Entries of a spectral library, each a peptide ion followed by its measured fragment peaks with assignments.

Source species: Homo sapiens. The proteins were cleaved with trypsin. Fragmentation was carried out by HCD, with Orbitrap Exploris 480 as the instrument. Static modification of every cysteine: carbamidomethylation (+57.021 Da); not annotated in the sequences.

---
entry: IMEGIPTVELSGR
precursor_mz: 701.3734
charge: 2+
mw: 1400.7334
mz: [113.060,120.081,129.102,130.086,133.061,136.076,143.118,147.114,158.093,169.133,171.113,175.119,185.129,187.072,199.181,217.137,217.162,227.176,245.132,254.150,256.166,261.090,272.161,284.196,285.201,298.214,300.155,313.192,318.111,338.170,341.257,369.251,374.176,403.201,413.239,427.219,429.739,431.196,432.258,433.212,442.233,516.286,545.281,561.300,562.259,660.370,677.289,743.400,761.420,806.332,807.325,814.422,823.413,840.458,858.301,858.466,919.411,971.546,1028.570,1032.496,1103.535,1157.615,1174.574,1288.674]
intensity: [1,4,2,1,2,5,1,2,2,9,1,2,2,4,7,20,1,7,12,1,3,5,3,2,3,3,9,2,10,2,2,4,3,9,3,2,6,13,4,2,1,6,3,3,3,2,5,2,3,5,2,3,1,3,1,100,8,3,11,4,4,15,5,3]
label: [null,null,null,null,null,null,"int(GI-CO)",null,"y1-NH3",null,"int(GI)","y1",null,"int(EG)",null,"a2",null,null,"b2",null,null,"int(ME)",null,null,null,null,"int(EGI)",null,"int(MEG)",null,null,null,"b3","a4",null,"int(PTVE)","y8^2","b4","y4",null,null,null,null,"y5",null,"y6",null,"y7-H2O","y7",null,null,null,null,"y8-H2O",null,"y8",null,"y9","y10",null,null,"y11",null,"y12"]
Probability: 0.99

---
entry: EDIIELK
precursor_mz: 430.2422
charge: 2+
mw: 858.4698
mz: [110.071,115.087,120.081,123.116,129.066,129.102,130.086,133.061,136.076,143.118,147.113,149.045,155.081,158.093,159.092,159.112,167.056,169.134,173.093,175.118,181.061,197.129,199.071,199.180,201.124,208.954,215.139,216.123,217.081,226.121,227.066,227.176,242.187,243.134,245.077,248.161,260.196,294.146,312.154,319.172,340.150,341.019,342.017,342.202,356.218,359.027,360.029,361.244,371.228,389.239,421.254,425.242,453.244,471.244,502.323,547.320,580.287,594.338,615.408,633.325,665.392,730.431,744.369,761.378]
intensity: [8,8,58,7,6,52,41,7,24,7,88,11,14,6,23,7,13,10,8,18,24,12,23,15,19,12,15,39,9,7,30,12,7,36,20,17,89,8,16,6,6,7,23,7,22,29,100,11,77,52,14,6,6,6,83,15,6,7,21,11,6,9,6,11]
label: [null,null,null,null,null,"y1-H2O","y1-NH3",null,null,null,"y1",null,null,null,null,null,null,null,null,null,null,null,null,null,null,null,null,null,"a2",null,"b2-H2O",null,"y2-H2O",null,"b2",null,"y2",null,null,null,"b3-H2O",null,null,"int(DII)","int(IIE)",null,null,null,"y3-H2O","y3",null,null,null,"b4","y4",null,null,null,"y5",null,null,"y6",null,null]
Probability: 0.99

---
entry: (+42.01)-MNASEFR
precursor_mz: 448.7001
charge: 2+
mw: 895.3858
mz: [117.799,120.081,136.076,146.063,158.093,174.058,175.119,186.087,196.353,219.150,236.442,241.641,288.101,305.159,322.187,345.149,451.230,521.242,533.287,538.260,609.296,619.282,648.312,649.323,650.312,706.315,723.340,796.388]
intensity: [8,55,12,100,39,48,42,16,8,11,8,9,22,8,74,23,19,9,13,92,59,16,18,29,20,57,88,23]
label: [null,"imm. F",null,"a1","y1-NH3","b1","y1","int(NA)",null,null,null,null,"b2",null,"y2",null,"y3",null,null,"y4","y5",null,null,null,null,"y6-NH3","y6",null]
Probability: 0.99